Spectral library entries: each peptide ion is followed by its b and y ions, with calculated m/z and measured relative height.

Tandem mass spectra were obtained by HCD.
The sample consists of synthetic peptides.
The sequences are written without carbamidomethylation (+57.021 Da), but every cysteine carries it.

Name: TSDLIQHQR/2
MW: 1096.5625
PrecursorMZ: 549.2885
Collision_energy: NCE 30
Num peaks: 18
175.119 15 y1
189.087 15 b2
303.178 25 y2
304.114 63 b3
341.193 7 y5++
397.735 21 y6++
417.198 28 b4
440.236 40 y3
455.249 25 y7++
498.765 30 y8++
530.282 8 b5
568.295 100 y4
658.341 1 b6
681.379 72 y5
794.463 26 y6
909.490 32 y7
923.458 2 b8
996.522 6 y8

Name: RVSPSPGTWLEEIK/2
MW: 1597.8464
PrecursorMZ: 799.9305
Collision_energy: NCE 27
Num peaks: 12
147.113 50 y1
260.197 75 y2
527.294 50 b5
541.293 25 b10++
605.814 50 b11++
670.336 50 b12++
782.416 25 b8
968.495 50 b9
1081.579 25 b10
1210.621 50 b11
1339.664 100 b12
1452.748 50 b13

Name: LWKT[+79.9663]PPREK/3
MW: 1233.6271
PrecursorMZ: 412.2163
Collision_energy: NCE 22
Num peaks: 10
147.113 8 y1
300.171 17 b2
313.685 51 y5++
404.192 2 y6++
428.266 2 b3
468.239 100 y7++
529.309 3 y4
544.768 5 b8++
561.279 78 y8++
609.280 7 b4

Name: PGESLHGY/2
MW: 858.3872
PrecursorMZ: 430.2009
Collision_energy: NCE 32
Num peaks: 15
155.081 31 b2
182.081 23 y1
239.103 18 y2
284.124 31 b3
311.153 39 b6++
339.664 17 b7++
371.156 21 b4
376.162 100 y3
484.240 19 b5
489.246 7 y4
576.278 16 y5
621.299 6 b6
678.321 1 b7
705.320 11 y6
762.342 76 y7

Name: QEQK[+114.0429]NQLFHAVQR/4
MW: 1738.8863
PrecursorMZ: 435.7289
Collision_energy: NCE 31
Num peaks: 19
175.119 14 y1
258.108 11 b2
303.178 20 y2
305.675 82 y5++
314.656 2 b4++
371.678 3 b5++
379.209 71 y6++
386.167 7 b3
402.246 35 y3
435.751 44 y7++
452.249 1 y10+++
473.283 100 y4
499.780 14 y8++
556.802 27 y9++
610.342 60 y5
628.305 3 b4
677.871 2 y10++
757.410 34 y6
870.494 9 y7

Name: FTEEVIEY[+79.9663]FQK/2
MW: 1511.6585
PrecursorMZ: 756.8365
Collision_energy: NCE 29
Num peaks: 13
147.113 12 y1
249.123 24 b2
275.171 5 y2
378.166 5 b3
422.240 9 y3
507.209 23 b4
606.277 9 b5
665.269 24 y4
794.312 43 y5
907.396 100 y6
1006.465 47 y7
1135.507 23 y8
1264.550 21 y9

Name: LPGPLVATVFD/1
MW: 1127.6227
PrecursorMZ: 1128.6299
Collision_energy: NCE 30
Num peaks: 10
211.144 18 b2
268.166 17 b3
365.218 100 b4
478.302 17 b5
577.371 60 b6
648.408 34 b7
749.456 17 b8
848.524 36 b9
995.592 8 b10
1015.546 24 y10

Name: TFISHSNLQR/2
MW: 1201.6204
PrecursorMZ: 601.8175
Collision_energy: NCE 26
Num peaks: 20
175.119 10 y1
249.123 85 b2
303.178 5 y2
362.207 17 b3
377.701 25 y6++
416.262 4 y3
421.217 55 y7++
449.239 8 b4
477.759 96 y8++
530.305 12 y4
551.294 24 y9++
586.298 10 b5
617.337 55 y5
673.330 6 b6
754.395 46 y6
787.373 2 b7
841.427 100 y7
900.457 4 b8
954.512 43 y8
1028.516 7 b9

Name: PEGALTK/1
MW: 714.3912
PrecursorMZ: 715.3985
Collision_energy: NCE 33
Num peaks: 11
147.113 26 y1
227.103 22 b2
248.160 26 y2
284.124 37 b3
355.161 100 b4
361.245 58 y3
432.282 9 y4
468.245 36 b5
489.303 45 y5
569.293 20 b6
618.346 13 y6

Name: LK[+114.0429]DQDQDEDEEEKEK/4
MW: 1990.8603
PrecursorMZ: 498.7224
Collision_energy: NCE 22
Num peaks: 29
147.113 2 y1
300.161 5 b4++
331.671 1 y5++
356.229 6 b2
357.674 25 b5++
384.163 1 y9+++
396.193 3 y6++
421.704 11 b6++
426.849 6 y10+++
453.706 8 y7++
465.192 6 y11+++
471.256 3 b3
479.217 6 b7++
507.878 1 y12+++
518.227 18 y8++
533.293 2 y4
546.220 7 y13+++
575.741 100 y9++
599.315 8 b4
601.252 2 b9++
615.926 2 b14+++
626.933 18 y14+++
639.770 26 y10++
662.336 1 y5
697.284 17 y11++
714.342 13 b5
791.378 1 y6
818.826 2 y13++
906.405 2 y7

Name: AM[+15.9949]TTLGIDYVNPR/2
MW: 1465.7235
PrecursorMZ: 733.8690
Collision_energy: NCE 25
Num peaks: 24
175.119 1 y1
219.080 22 b2
272.172 18 y2
320.127 11 b3
386.215 17 y3
421.175 9 b4
485.283 6 y4
523.785 2 y9++
534.259 9 b5
591.281 3 b6
624.833 2 y11++
648.346 16 y5
698.350 1 y12++
704.365 5 b7
763.373 44 y6
819.392 2 b8
876.457 17 y7
933.479 100 y8
982.455 1 b9
1046.563 35 y9
1081.523 3 b10
1147.611 22 y10
1195.566 3 b11
1248.658 40 y11

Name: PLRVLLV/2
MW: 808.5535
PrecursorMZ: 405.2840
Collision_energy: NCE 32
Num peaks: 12
118.086 28 y1
211.144 3 b2
231.170 13 y2
233.660 10 b4++
290.202 32 b5++
346.745 3 b6++
367.245 14 b3
466.314 25 b4
579.398 100 b5
599.424 13 y5
692.482 39 b6
712.508 21 y6

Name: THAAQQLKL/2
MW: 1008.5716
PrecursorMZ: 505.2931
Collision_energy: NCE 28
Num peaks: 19
132.102 2 y1
239.114 100 b2
255.127 2 b5++
260.197 33 y2
310.151 26 b3
319.156 8 b6++
373.281 6 y3
375.698 3 b7++
381.188 8 b4
439.746 7 b8++
454.769 46 y8++
501.340 4 y4
509.247 12 b5
629.398 4 y5
637.305 32 b6
700.435 18 y6
750.389 46 b7
771.472 69 y7
878.484 1 b8